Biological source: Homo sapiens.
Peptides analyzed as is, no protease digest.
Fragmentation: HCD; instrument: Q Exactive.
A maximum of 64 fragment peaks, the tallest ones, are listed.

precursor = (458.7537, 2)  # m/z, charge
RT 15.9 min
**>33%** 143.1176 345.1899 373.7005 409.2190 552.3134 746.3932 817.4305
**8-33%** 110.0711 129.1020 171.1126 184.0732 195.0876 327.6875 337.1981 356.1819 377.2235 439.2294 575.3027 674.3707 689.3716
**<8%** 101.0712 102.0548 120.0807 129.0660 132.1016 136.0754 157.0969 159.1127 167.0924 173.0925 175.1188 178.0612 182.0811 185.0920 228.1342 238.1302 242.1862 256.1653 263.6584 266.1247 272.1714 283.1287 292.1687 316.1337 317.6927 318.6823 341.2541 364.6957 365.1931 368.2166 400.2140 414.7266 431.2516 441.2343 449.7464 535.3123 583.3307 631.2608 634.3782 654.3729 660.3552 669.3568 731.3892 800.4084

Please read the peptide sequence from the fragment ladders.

The precursor has m/z 458.7537 and charge 2+, which gives a neutral mass of 915.493 Da.

We read the y series from the C-terminus, starting from water plus a proton (19.018):
y1 182.0811: +163.0633 = Y
y2 283.1287: +101.0476 = T
y3 439.2294: +156.1007 = R
y4 552.3134: +113.0840 = L/I
y5 689.3716: +137.0582 = H
y6 746.3932: +57.0216 = G
y7 817.4305: +71.0373 = A
Delta mass, final y ion to intact peptide (MH+): 99.07 = V

Reading from the N-terminal end, the b series starts at a proton (1.007):
b2 171.1126: +170.1053 = perhaps A + V, or G + L/I (order unknown)
b3 228.1342: +57.0216 = G
b4 365.1931: +137.0589 = H
b6 634.3782: +269.1851 = perhaps L/I + R (order unknown)
End of the b ladder to MH+ - H2O: 264.11 = perhaps T + Y (order unknown)

Assigned peptide VAGHLRTY, theoretical mass 915.493 Da. The masses do not tell L from I, so that choice is not read from the ladders.

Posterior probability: 99%
Fragment ions:
182.0811	y1
283.1287	y2
439.2294	y3
552.3134	y4
689.3716	y5
345.1899	y5++
746.3932	y6
373.7005	y6++
817.4305	y7
409.2190	y7++
171.1126	b2
228.1342	b3
365.1931	b4
634.3782	b6
317.6927	b6++
368.2166	b7++
364.6957	y6-H2O++
800.4084	y7-NH3
400.2140	y7-H2O++
143.1176	a2
337.1981	a4
449.7464	prec-H2O++
101.0712	internal-AG-CO
129.0660	internal-AG
167.0924	internal-GH-CO
195.0876	internal-GH
266.1247	internal-AGH
110.0711	immonium H
136.0754	immonium Y